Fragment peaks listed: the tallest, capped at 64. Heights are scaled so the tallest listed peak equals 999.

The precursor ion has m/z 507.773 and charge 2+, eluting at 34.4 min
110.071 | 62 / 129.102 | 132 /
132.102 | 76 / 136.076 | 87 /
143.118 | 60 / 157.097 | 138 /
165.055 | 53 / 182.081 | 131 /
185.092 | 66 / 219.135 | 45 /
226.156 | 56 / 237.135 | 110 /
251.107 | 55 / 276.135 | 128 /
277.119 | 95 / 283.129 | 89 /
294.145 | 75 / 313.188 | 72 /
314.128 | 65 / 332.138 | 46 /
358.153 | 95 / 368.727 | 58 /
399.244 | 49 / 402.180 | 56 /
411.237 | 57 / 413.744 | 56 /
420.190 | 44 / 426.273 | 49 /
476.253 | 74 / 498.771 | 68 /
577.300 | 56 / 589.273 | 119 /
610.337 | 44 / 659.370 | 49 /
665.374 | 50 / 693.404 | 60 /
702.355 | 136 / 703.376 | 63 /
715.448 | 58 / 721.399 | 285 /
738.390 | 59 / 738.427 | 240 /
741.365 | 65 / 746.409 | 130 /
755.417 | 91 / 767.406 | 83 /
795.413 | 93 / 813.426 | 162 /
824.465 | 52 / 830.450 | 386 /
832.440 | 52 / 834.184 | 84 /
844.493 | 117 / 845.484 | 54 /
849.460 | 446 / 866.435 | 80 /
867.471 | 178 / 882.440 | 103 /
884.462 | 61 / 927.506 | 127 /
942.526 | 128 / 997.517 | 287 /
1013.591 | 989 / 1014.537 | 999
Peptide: SPKIASHQF [firm]
Chemical formula: C46H71N13O13
Calculated monoisotopic mass: 1013.5294 Da
Intensity explained: 43%
Cleavages seen: 6 of 8
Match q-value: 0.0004
From protein: Nuclear receptor coactivator 3 (NCOA3, Q9Y6Q9)
Position in protein: 489-497
Organism: Homo sapiens
Neutral mass: 1013.531 Da
Stretches of unproven order: A5-H7
Fragment assignments:
110.071 | 62 = imm H / 129.102 | 132 = ? /
132.102 | 76 = ? / 136.076 | 87 = ? /
143.118 | 60 = ? / 157.097 | 138 = a2 /
165.055 | 53 = ? / 182.081 | 131 = ? /
185.092 | 66 = b2 / 219.135 | 45 = ? /
226.156 | 56 = ? / 237.135 | 110 = ? /
251.107 | 55 = y4-NH3^2 / 276.135 | 128 = y2-H2O /
277.119 | 95 = y2-NH3 / 283.129 | 89 = ? /
294.145 | 75 = y2 / 313.188 | 72 = b3 /
314.128 | 65 = ? / 332.138 | 46 = ? /
358.153 | 95 = ? / 368.727 | 58 = ? /
399.244 | 49 = ? / 402.180 | 56 = ? /
411.237 | 57 = ? / 413.744 | 56 = ? /
420.190 | 44 = ? / 426.273 | 49 = b4 /
476.253 | 74 = ? / 498.771 | 68 = precursor-H2O^2 /
577.300 | 56 = ? / 589.273 | 119 = y5 /
610.337 | 44 = ? / 659.370 | 49 = ? /
665.374 | 50 = ? / 693.404 | 60 = a7 /
702.355 | 136 = y6 / 703.376 | 63 = ? /
715.448 | 58 = ? / 721.399 | 285 = b7 /
738.390 | 59 = ? / 738.427 | 240 = ? /
741.365 | 65 = ? / 746.409 | 130 = ? /
755.417 | 91 = ? / 767.406 | 83 = ? /
795.413 | 93 = ? / 813.426 | 162 = y7-NH3 /
824.465 | 52 = ? / 830.450 | 386 = y7 /
832.440 | 52 = b8-NH3 / 834.184 | 84 = ? /
844.493 | 117 = ? / 845.484 | 54 = ? /
849.460 | 446 = b8 / 866.435 | 80 = ? /
867.471 | 178 = ? / 882.440 | 103 = ? /
884.462 | 61 = ? / 927.506 | 127 = y8 /
942.526 | 128 = ? / 997.517 | 287 = ? /
1013.591 | 989 = ? / 1014.537 | 999 = precursor

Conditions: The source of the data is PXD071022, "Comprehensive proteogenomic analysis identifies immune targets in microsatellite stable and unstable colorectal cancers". This sample is of Homo sapiens origin. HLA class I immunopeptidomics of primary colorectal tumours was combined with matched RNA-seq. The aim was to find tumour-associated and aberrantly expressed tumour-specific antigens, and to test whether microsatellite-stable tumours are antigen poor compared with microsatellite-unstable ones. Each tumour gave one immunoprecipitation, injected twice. The sample: material: primary tumor tissue (colon); clinical group: colorectal adenocarcinoma; extract: HLA class I peptides (W6/32 immunoprecipitation). The peptides went into the measurement without being digested by a protease. For these measurements the instrument was Orbitrap Ascend.